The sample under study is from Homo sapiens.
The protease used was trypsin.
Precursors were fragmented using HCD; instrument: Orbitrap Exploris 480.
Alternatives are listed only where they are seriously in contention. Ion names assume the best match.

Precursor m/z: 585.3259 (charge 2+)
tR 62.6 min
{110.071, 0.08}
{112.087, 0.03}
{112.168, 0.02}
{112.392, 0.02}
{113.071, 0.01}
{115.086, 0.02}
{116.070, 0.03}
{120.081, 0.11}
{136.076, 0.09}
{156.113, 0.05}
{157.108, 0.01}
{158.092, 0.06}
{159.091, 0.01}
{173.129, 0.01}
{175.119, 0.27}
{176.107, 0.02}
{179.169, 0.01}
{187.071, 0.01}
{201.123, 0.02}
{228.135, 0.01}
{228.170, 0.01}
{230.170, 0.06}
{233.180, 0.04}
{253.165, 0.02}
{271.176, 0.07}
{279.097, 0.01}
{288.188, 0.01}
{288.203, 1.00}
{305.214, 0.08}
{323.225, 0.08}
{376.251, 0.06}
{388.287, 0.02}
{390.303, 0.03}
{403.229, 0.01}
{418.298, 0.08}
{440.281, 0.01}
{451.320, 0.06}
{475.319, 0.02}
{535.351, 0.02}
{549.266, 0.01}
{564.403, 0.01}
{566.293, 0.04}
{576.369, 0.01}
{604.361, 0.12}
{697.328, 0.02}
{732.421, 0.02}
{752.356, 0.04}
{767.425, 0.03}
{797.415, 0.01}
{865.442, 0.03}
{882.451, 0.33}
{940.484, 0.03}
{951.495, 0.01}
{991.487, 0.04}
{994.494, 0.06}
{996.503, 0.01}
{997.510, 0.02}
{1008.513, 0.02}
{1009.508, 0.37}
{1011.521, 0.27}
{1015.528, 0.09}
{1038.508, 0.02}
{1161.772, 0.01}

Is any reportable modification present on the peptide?
Yes, this peptide has a TMTpro tag on the N-terminus.

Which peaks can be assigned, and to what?
m/z 175.119: y(1) +R
m/z 288.203: y(2) +L
m/z 403.229: y(3) +D
m/z 566.293: y(4) +Y
m/z 752.356: y(6) +GE
m/z 418.298: b(1) +[TMTpro]-L
m/z 475.319: b(2) +G
m/z 604.361: b(3) +E
m/z 767.425: b(4) +Y
m/z 882.451: b(5) +D
m/z 157.108: y(1)-H2O
m/z 158.092: y(1)-NH3
m/z 271.176: y(2)-NH3
m/z 549.266: y(4)-NH3
m/z 390.303: a(1)
m/z 576.369: a(3)
m/z 187.071: internal GE
m/z 279.097: internal YD
m/z 112.087: imm. R-NH3
m/z 136.076: imm. Y
m/z 305.214: intact tag

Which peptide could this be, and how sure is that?
[TMTpro]-LGEYDLR - almost certain

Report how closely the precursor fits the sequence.
The m/z calculates to 585.3279, so the error is -3.4 ppm.